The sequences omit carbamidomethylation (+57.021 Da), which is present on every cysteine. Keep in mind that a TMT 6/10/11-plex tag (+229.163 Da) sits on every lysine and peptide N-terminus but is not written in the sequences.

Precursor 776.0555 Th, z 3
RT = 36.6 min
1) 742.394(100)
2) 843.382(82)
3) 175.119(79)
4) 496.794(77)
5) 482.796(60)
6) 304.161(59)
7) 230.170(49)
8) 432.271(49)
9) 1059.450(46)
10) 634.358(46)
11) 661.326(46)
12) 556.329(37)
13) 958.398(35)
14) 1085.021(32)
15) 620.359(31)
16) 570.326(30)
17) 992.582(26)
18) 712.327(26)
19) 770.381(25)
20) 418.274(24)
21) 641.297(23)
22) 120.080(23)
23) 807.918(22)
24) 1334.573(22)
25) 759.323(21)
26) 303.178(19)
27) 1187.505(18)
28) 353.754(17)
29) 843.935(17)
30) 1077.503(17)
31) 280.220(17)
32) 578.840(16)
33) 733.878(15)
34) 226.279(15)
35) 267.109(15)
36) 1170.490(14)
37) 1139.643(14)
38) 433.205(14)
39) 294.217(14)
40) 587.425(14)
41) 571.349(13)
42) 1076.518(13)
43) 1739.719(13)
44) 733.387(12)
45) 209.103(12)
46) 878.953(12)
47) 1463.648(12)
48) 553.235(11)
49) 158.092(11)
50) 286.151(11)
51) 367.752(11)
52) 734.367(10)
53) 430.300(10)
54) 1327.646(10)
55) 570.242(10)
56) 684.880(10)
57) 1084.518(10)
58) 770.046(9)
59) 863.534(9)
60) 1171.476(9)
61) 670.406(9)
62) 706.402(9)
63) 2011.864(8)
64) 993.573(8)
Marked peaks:
| m/z | ion |
|---|---|
| 120.080 | Imm-F |
| 158.092 | y(1)-17 |
| 175.119 | y(1) |
| 209.103 | AH internal |
| 230.170 | whole tag |
| 267.109 | HE internal |
| 286.151 | y(2)-18 |
| 294.217 | b(1)^2 |
| 304.161 | y(2) |
| 367.752 | b(2)^2 |
| 432.271 | b(3)^2 |
| 433.205 | y(3) |
| 496.794 | b(4)^2 |
| 553.235 | y(4)-17 |
| 570.326 | b(5)^2 |
| 587.425 | b(1) |
| 634.358 | b(6)^2 |
| 641.297 | y(5) |
| 684.880 | b(7)^2 |
| 712.327 | y(6) |
| 733.387 | b(8)-18^2 |
| 733.878 | b(8)-17^2 |
| 742.394 | b(8)^2 |
| 770.046 | precursor-18^3 |
| 770.381 | precursor-17^3 |
| 807.918 | b(9)^2 |
| 843.382 | y(7) |
| 863.534 | b(3) |
| 878.953 | b(11)^2 |
| 958.398 | y(8) |
| 992.582 | b(4) |
| 1059.450 | y(9) |
| 1076.518 | b(14)^2 |
| 1139.643 | b(5) |
| 1170.490 | y(10)-17 |
| 1187.505 | y(10) |
| 1334.573 | y(11) |
| 1739.719 | y(14) |
Suggested sequence: KFEEFQTDMAAHEER
P(correct): 99%
Mods: only the fixed ones
Molecular formula: C96[13C]8H158N24[15N]2O32S
Calculated mass: 2325.1465 Da
Mass error: -0.8 ppm
Share of listed intensity explained: 69%
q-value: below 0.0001
Protein match: Spectrin alpha chain, non-erythrocytic 1 (SPTAN1, Q13813)
Residues: 190-204
Organism: Homo sapiens
Measured neutral mass: 2325.145 Da
Order not shown by the fragments: none

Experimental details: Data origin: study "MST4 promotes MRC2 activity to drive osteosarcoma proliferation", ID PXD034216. organism=Homo sapiens. Proteins were proteolysed with trypsin. Mass spectrometer Orbitrap Fusion, fragmentation HCD.